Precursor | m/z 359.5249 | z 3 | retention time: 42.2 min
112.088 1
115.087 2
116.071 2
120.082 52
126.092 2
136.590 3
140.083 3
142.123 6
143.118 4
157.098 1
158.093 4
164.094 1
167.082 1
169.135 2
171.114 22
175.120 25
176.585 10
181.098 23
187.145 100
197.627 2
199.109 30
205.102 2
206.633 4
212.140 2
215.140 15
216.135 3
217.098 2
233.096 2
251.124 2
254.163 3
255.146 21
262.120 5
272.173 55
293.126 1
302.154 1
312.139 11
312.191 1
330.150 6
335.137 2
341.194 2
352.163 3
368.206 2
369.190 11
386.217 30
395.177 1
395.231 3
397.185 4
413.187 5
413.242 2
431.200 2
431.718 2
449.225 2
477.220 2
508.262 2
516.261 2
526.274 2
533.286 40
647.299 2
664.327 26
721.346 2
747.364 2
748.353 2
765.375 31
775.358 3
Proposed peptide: TIPTMFNPR
Confidence: 0.99
Lower-ranked matches: none
Mods: none; Elemental formula: C48H77N13O13S; Precursor mass error: +4.1 ppm; Backbone bonds with an ion: 7 of 8; From protein: Kelch-like protein 10 (KLHL10, Q6JEL2); Organism: Homo sapiens; Precursor neutral mass: 1075.553 Da; Order not shown by the fragments: T1-I2
What each peak is: y1+ (175.120), y2+ (272.173), y2++ (136.590), y3+ (386.217), y4+ (533.286), y5+ (664.327), y6+ (765.375), y7++ (431.718), b2+ (215.140), b3+ (312.191), b4+ (413.242), y1-NH3+ (158.093), y2-H2O+ (254.163), y2-NH3+ (255.146), y3-H2O+ (368.206), y3-NH3+ (369.190), y4-NH3+ (516.261), y5-NH3+ (647.299), y6-H2O+ (747.364), y6-NH3+ (748.353), b4-H2O+ (395.231), b5-H2O+ (526.274), a2+ (187.145), int(PT-CO) (171.114), int(PT-H2O) (181.098), int(PT) (199.109), int(TM-CO) (205.102), int(TM) (233.096), int(FN) (262.120), int(PTM-H2O) (312.139), int(PTM) (330.150), int(PTMF) (477.220), immonium R-NH3 (112.088), immonium F (120.082)

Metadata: Taxonomy: Homo sapiens. Proteins were proteolysed with trypsin. MS2 fragmentation method: HCD.